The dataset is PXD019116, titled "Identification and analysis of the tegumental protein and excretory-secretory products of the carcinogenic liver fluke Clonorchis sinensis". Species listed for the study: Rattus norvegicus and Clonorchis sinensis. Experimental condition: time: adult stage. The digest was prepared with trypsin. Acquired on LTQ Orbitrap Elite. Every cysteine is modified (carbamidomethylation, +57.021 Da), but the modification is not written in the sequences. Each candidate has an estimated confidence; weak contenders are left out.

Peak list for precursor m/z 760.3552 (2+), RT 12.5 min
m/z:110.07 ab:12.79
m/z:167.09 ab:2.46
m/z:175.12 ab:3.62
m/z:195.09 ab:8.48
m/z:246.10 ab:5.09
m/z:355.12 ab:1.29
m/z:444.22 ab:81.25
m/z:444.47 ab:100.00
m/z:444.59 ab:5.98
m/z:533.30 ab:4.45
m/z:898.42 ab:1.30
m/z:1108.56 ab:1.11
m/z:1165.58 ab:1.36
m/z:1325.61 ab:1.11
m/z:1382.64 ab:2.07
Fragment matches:
175.12 → y1 +R
533.30 → y5
898.42 → y8 +SYD
1108.56 → y10 +PL
1165.58 → y11 +G
1325.61 → y12 +C
1382.64 → y13 +G
195.09 → b2 +HG
355.12 → b3 +C
167.09 → a2
110.07 → imm H
Ranked matches:
1. HGCGPLSYDSSLAR | 99%
Modified residues: only the fixed ones
Elemental formula: C63H98N20O22S
Monoisotopic mass: 1518.6885 Da
Error: +4.8 ppm
Backbone bonds with an ion: 7 of 13
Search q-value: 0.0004
Protein match: Golgi-associated plant pathoproteinsis- protein 1 (CSKR_106358, A0A8T1LZ94)
Organism: Clonorchis sinensis
Neutral mass: 1518.696 Da
Stretches of unproven order: P5-L6, S7-D9, S10-A13